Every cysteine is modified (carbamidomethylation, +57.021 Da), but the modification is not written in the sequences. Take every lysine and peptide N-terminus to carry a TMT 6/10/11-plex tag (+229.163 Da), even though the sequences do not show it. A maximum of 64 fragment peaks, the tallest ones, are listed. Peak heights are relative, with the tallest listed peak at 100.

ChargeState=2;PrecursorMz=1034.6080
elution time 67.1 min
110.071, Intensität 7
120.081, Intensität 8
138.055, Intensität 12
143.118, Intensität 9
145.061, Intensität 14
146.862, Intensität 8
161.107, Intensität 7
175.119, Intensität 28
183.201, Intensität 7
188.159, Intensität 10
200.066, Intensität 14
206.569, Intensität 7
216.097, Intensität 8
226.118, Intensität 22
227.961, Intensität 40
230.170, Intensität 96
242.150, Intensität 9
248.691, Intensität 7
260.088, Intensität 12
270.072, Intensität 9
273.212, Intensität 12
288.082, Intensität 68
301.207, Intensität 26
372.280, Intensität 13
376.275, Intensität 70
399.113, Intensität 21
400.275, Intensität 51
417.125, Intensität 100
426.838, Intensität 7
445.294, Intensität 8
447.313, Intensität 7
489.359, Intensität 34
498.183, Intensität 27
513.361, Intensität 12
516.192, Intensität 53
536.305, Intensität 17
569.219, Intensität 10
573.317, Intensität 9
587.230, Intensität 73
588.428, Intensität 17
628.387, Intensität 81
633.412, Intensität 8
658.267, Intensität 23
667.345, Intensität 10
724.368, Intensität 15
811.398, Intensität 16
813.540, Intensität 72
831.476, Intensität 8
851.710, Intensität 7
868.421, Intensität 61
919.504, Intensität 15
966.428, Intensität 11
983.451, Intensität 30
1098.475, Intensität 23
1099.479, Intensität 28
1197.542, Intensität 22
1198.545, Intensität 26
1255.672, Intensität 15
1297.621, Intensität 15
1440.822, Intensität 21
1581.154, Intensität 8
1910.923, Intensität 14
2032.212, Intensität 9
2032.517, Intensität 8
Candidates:
  AVIDPQSISDPQVIK, firm
Modified residues: only the fixed ones; Chemical formula: C87[13C]8H160N20[15N]2O28; Theoretical neutral mass: 2067.1982 Da; Share of listed intensity explained: 34%; Cleavages seen: 8 of 14; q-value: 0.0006; Source protein: GH23568p (parvin, Q9VWD0); Measured neutral mass: 2067.201 Da; Order taken from the database: P5-D10, P11-Q12
What each peak is: tag ion = 230.170, a1 = 273.212, b1 = 301.207, a2 = 372.280, y1 = 376.275, b2 = 400.275, y2 = 489.359, b3 = 513.361, y3 = 588.428, b4 = 628.387, y5 = 813.540, b10 = 1255.672, y11 = 1440.822

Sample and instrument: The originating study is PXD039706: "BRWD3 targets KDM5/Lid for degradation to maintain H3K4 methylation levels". The analysed material came from Drosophila melanogaster. The sample: material: embryos; time: 18-24 h after egg laying; extract: anti-HA immunoprecipitation; mixed conditions: BRWD3-HA IP and Oregon-R control IP, 3 replicates each. Digestion enzyme: trypsin. The mass spectrometer used was Orbitrap Fusion, with HCD as the fragmentation method.